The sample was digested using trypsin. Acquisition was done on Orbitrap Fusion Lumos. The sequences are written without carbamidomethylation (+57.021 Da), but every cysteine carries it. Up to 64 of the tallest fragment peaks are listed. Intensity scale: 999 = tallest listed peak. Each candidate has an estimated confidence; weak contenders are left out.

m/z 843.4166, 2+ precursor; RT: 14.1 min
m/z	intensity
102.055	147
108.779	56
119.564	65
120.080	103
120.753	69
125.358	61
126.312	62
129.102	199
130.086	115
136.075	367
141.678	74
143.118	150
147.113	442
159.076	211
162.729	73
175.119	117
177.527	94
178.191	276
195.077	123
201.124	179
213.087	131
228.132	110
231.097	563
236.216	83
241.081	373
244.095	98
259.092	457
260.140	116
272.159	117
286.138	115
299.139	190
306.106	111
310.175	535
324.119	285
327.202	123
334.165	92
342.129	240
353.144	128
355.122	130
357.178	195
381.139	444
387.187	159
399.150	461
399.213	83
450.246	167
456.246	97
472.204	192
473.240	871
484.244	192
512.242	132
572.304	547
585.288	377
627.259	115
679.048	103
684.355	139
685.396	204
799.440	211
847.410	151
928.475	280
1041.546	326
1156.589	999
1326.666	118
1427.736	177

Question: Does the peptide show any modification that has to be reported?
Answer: No modifications to list.

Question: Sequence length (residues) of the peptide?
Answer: 14 amino acid residues.

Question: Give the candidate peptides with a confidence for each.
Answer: EETGIDLENIVYYK (0.99)

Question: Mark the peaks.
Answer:
147.113  y1
310.175  y2
473.240  y3
572.304  y4
685.396  y5
799.440  y6
928.475  y7
1041.546  y8
1156.589  y9
1427.736  y12
259.092  b2
129.102  y1-H2O
130.086  y1-NH3
241.081  b2-H2O
342.129  b3-H2O
399.150  b4-H2O
512.242  b5-H2O
627.259  b6-H2O
102.055  a1
231.097  a2
159.076  internal-TG
228.132  internal-NI
272.159  internal-TGI
286.138  internal-GID
327.202  internal-NIV
357.178  internal-LEN
387.187  internal-TGID
456.246  internal-ENIV
472.204  internal-DLEN
136.075  imm. Y

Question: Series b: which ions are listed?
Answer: b2.

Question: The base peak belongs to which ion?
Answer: That's y9 at m/z 1156.589, in other words the last 9 residues (DLENIVYYK), charge 1+.

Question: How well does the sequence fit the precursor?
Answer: -0.6 ppm, based on a calculated m/z of 843.4171.